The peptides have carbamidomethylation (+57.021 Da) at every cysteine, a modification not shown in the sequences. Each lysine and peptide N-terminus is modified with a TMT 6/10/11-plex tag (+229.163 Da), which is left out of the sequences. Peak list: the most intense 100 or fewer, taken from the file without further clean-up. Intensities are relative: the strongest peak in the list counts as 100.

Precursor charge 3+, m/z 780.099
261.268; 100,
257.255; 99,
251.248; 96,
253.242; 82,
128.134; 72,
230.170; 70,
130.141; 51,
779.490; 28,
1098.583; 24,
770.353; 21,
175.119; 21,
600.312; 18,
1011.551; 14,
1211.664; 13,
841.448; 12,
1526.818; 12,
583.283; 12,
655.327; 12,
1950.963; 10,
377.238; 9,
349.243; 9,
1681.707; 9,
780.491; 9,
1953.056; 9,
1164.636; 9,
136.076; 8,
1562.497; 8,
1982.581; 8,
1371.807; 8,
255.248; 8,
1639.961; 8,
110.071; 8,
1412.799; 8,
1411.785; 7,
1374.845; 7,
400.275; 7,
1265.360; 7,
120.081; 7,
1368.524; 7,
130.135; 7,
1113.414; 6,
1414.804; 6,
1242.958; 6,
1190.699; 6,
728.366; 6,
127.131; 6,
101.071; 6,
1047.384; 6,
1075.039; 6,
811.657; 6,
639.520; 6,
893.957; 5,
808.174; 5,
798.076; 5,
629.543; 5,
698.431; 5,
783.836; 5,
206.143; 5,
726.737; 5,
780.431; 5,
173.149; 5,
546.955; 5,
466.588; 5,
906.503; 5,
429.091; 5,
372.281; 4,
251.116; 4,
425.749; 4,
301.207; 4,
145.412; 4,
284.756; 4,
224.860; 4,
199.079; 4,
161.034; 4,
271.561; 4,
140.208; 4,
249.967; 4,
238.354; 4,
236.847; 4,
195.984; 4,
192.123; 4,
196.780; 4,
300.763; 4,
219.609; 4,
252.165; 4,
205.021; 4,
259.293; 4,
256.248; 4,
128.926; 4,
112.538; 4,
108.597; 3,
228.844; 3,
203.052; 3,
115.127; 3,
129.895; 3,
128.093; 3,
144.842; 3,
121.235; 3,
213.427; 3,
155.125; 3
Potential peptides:
1. FYDDKLSGILQPAQER, very high, 99%
Modified residues: only the fixed ones
Molecular formula: C100[13C]8H170N24[15N]2O31
Monoisotopic mass: 2337.2734 Da
Intensity explained: 33%
Backbone bonds with an ion: 10 of 15
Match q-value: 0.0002
Protein: Tensin (MGAL_10B015864, A0A8B6H8R7)
Residues whose order the peaks leave open: Y2-D3, G8-I9, P12-E15
Assigned peaks: 128.134 = reporter ion, 230.170 = intact tag, 130.141 = reporter ion, 1098.583 = y10, 770.353 = b4, 175.119 = y1, 600.312 = y5, 1011.551 = y9, 1211.664 = y11, 841.448 = y7, 583.283 = y5-NH3, 655.327 = b3, 377.238 = b1, 349.243 = a1, 136.076 = imm. Y, 120.081 = imm. F, 130.135 = reporter ion, 728.366 = y6, 127.131 = reporter ion, 101.071 = imm. Q

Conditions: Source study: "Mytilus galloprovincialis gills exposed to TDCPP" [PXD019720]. Sample source (organism): Mytilus galloprovincialis. Sample details: run type: fraction series; material: gills; mixed conditions: control, solvent control (acetone) and TDCPP 10 µg/L at 7 and 28 days; extract: high pH reversed-phase peptide fraction; fraction: fraction 6. Cleaved with trypsin. MS/MS acquired on LTQ Orbitrap Elite.